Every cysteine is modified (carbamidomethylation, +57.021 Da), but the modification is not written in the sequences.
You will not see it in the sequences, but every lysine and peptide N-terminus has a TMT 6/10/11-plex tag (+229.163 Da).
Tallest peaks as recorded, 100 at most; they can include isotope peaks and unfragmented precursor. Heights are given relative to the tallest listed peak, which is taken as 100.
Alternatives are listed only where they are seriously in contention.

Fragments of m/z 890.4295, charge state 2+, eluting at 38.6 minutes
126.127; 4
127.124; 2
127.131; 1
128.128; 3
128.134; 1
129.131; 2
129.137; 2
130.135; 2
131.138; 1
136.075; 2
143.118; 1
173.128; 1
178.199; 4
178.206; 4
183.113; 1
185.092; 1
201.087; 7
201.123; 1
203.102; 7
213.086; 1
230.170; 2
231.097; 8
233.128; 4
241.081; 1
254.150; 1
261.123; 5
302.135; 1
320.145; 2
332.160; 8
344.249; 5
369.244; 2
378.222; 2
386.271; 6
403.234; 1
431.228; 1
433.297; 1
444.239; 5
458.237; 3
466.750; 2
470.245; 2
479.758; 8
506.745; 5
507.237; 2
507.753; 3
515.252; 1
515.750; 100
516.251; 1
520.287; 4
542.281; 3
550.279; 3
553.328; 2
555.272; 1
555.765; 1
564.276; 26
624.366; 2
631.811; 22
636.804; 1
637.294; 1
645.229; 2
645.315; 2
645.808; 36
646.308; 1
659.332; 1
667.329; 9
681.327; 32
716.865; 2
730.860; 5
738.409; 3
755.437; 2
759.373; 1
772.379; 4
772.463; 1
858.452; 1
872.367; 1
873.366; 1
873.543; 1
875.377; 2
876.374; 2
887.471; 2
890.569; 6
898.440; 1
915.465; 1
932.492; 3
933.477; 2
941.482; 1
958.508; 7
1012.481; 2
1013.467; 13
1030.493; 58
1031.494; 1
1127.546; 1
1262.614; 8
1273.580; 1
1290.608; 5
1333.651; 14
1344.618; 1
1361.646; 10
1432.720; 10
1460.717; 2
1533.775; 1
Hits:
1. RPSANCDPYAVTEA: 99%
Molecular formula: C72[13C]4H119N20[15N]O26S | Theoretical neutral mass: 1778.8460 Da | Backbone bonds with an ion: 8 of 13 | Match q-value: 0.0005 | Precursor neutral mass: 1778.844 Da | Termini: one end was not made by the enzyme
Peak labels: tag reporter (126.127); tag reporter (127.124); tag reporter (127.131); tag reporter (128.128); tag reporter (128.134); tag reporter (129.131); tag reporter (129.137); tag reporter (130.135); tag reporter (131.138); immonium Y (136.075); int. VT-CO (173.128); int. VT-H2O (183.113); int. PS (185.092); y2-H2O (201.087); int. VT (201.123); int. TE-CO (203.102); int. DP (213.086); tag ion (230.170); int. TE (231.097); int. PY-CO (233.128); int. PY (261.123); y3-H2O (302.135); y3 (320.145); int. PYA (332.160); b1 (386.271); int. PYAV (431.228); b7-H2O^2+ (506.745); b7-NH3^2+ (507.237); b7^2+ (515.750); b7^2+ M+1 (516.251); b3-NH3 (553.328); b8-H2O^2+ (555.272); b8-NH3^2+ (555.765); b8^2+ (564.276); b4-NH3 (624.366); b9-H2O^2+ (636.804); b9-NH3^2+ (637.294); int. PSANCD (645.229); b9^2+ (645.808); b9^2+ M+1 (646.308); b10^2+ (681.327); b11^2+ (730.860); b5-NH3 (738.409); b5 (755.437); b12-H2O^2+ (772.379); a6 (887.471); b6-NH3 (898.440); b6 (915.465); b7-H2O (1012.481); b7-NH3 (1013.467); b7 (1030.493); b7 M+1 (1031.494); b8 (1127.546); a9 (1262.614); b9-NH3 (1273.580); b9 (1290.608); a10 (1333.651); b10-NH3 (1344.618); b10 (1361.646); a11 (1432.720); b11 (1460.717)

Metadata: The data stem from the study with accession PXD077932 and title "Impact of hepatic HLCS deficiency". The biological source of the sample is Mus musculus. Sample conditions: run type: fraction series; material: liver; genotype: Hlcs floxed; time: 24 h fasted; tmt mix: eGFP-injected control and iCre-injected Hlcs liver knockout; fraction: 6. The sample was digested using trypsin. Data were collected with HCD fragmentation on Orbitrap Fusion Lumos.